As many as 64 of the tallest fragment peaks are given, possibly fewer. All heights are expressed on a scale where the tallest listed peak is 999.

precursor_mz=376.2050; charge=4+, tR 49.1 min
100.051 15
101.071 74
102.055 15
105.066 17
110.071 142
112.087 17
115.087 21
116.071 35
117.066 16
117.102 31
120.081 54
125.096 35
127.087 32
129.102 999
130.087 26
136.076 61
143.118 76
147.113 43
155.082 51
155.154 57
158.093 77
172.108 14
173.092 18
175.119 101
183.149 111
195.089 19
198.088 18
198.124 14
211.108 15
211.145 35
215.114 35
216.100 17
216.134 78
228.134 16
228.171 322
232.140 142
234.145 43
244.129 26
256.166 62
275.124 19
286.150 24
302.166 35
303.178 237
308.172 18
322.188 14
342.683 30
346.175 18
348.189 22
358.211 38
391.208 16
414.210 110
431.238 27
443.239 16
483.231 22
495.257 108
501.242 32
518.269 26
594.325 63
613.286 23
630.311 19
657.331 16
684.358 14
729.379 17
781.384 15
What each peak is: 175.119: y1 | 232.140: y2 | 303.178: y3 | 431.238: y4 | 518.269: y5 | 256.166: b2 | 443.239: b8(2+) | 158.093: y1-NH3 | 215.114: y2-NH3 | 286.150: y3-NH3 | 414.210: y4-NH3 | 501.242: y5-NH3 | 657.331: y7-NH3 | 129.102: a1 | 228.171: a2 | 195.089: int. HG | 198.088: int. SQ-H2O | 216.100: int. SQ | 228.134: int. VQ | 244.129: int. GVS | 275.124: int. HH | 308.172: int. GLH | 101.071: immonium Q | 110.071: immonium H | 112.087: immonium R-NH3
Sequence: [+57.0215]-VVQGLHHGVSQAGR
Confidence in the match: likely, 70%
Observed mass: 1500.791 Da

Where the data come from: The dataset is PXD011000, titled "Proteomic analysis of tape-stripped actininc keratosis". Material from Homo sapiens was analysed. The proteins had been digested by trypsin. Acquisition: HCD on Q Exactive.